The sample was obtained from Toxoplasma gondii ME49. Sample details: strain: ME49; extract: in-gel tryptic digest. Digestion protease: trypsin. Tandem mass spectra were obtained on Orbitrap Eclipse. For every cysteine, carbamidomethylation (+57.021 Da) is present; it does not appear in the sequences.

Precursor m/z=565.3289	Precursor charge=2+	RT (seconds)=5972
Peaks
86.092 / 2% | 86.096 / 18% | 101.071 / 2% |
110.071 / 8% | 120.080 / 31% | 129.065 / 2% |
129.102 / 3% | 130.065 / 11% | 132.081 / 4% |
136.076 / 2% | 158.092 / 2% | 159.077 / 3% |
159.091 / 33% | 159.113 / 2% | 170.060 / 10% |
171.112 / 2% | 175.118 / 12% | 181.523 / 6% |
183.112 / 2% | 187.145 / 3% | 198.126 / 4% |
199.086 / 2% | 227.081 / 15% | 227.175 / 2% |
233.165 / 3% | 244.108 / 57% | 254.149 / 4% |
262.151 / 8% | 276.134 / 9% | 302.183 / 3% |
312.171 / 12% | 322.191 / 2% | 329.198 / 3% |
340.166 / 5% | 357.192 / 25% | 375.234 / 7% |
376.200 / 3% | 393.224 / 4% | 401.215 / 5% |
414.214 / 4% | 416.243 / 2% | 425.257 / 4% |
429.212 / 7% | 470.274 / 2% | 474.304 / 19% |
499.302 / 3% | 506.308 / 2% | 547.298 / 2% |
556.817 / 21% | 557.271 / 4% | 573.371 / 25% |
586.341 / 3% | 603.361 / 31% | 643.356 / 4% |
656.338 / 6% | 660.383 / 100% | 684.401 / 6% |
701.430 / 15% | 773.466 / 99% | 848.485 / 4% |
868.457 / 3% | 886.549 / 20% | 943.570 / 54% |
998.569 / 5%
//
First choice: WGLLGPLAFR
Estimated probability: 0.50
Could also be: WGILGPLAFR (0.50)
Leucine and isoleucine cannot be told apart here.
Neutral mass: 1128.643 Da
Peaks accounted for for the first candidate:
* 86.096 = immonium L/I
* 120.080 = immonium F
* 158.092 = y(1)-NH3
* 159.091 = immonium W
* 171.112 = internal GL
* 175.118 = y(1)
* 227.175 = internal LL
* 244.108 = b(2)
* 302.183 = y(5)²⁺
* 322.191 = y(2)
* 329.198 = a(3)
* 357.192 = b(3)
* 376.200 = y(3)-NH3
* 393.224 = y(3)
* 470.274 = b(4)
* 506.308 = y(4)
* 556.817 = precursor-NH3²⁺
* 603.361 = y(5)
* 643.356 = y(6)-NH3
* 660.383 = y(6)
* 773.466 = y(7)
* 886.549 = y(8)
* 943.570 = y(9)